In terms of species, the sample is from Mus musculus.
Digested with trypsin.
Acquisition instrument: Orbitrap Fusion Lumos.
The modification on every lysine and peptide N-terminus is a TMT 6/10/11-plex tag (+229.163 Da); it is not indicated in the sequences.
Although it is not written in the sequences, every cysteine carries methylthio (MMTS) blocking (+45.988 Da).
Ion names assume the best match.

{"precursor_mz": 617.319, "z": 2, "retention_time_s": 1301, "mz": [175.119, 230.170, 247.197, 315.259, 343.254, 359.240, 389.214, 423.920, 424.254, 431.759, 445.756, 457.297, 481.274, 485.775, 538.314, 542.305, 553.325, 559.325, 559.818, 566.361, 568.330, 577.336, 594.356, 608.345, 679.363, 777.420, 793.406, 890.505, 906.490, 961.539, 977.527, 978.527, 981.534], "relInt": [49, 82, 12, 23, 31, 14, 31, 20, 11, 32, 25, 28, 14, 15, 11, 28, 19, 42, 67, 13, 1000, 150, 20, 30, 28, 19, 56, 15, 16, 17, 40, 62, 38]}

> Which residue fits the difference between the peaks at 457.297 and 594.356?
The gap comes to 137.059. The residue that fits is histidine (H), residue mass 137.059.

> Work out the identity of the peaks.
568.33 p-H3PO4++
577.34 b3-NH3
230.17 tag ion
793.41 y8-H3PO4
175.12 y1
389.21 b6-H3PO4++
343.25 b1
679.36 y7-H3PO4
457.30 b2
542.31 y6-H3PO4
445.76 b7-H3PO4++
315.26 a1
594.36 b3
777.42 b6-H3PO4
961.54 b8-H3PO4
890.51 b7-H3PO4
359.24 y3
481.27 b8-H3PO4++
566.36 a3

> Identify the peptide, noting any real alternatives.
INHGGS(ph)LAR, 0.99

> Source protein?
FRY like transcription coactivator (Fryl, F8VQ05), residues 1968 to 1976.

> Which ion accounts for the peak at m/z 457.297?
m/z 457.297 is identified as b2, representing the first 2 residues (IN), charge 1+.